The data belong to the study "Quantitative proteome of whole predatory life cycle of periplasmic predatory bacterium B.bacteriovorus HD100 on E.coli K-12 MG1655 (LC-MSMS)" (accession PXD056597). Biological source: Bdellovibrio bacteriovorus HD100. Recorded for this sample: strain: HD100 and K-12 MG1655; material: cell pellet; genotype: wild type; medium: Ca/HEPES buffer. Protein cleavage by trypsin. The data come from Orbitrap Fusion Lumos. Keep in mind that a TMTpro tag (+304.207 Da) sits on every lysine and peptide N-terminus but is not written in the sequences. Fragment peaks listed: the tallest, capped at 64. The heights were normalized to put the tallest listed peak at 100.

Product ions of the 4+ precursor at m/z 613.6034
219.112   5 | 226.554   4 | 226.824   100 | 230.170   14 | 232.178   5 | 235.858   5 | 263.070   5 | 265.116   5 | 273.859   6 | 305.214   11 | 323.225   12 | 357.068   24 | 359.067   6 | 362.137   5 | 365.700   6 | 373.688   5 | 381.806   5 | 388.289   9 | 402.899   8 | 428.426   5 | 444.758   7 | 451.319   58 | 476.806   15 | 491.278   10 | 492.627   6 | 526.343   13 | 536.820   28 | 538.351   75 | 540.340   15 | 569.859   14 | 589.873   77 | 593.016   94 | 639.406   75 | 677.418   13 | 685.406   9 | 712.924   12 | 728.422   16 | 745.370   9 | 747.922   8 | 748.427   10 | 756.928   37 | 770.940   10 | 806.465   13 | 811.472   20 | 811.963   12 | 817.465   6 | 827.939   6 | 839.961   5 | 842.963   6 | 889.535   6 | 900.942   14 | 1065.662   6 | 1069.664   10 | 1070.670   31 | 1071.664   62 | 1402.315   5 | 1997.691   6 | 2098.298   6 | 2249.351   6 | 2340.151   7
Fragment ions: [(451.319, "y1 +K"), (538.351, "y2 +S"), (540.340, "b5++"), (589.873, "b6++ +V"), (639.406, "b7++ +V"), (712.924, "b8++ +M[Oxidation]"), (811.963, "b10-H2O++"), (362.137, "internal-VM[Oxidation]D"), (305.214, "cleaved tag")]
First choice: KGLDGVVM[Oxidation]DTSSVSK
Match probability: 99%
Other contenders: none in contention
PTMs: oxidation on M8
Matched intensity: 31%
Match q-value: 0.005
Protein: Citrate synthase (cit, Q6MK98)
Species: Bdellovibrio bacteriovorus
Observed mass: 2450.384 Da